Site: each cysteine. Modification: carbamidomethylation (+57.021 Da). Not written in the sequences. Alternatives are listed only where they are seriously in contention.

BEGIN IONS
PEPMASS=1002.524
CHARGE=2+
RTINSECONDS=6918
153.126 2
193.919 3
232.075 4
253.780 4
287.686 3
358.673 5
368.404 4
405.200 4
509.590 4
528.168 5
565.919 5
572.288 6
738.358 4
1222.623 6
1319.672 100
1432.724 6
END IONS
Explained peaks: 1222.623 is y12, 1319.672 is y13, 232.075 is b2, 572.288 is b6
Assignment: ACLGVALPPYGAGAPTYAVR
Match probability: 60%
Neutral mass: 2003.033 Da

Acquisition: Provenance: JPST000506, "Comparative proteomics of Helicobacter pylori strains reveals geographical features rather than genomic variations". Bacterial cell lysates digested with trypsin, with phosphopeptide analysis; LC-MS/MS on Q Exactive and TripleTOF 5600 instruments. Sample details: organism: Helicobacter pylori. The digesting enzyme was trypsin.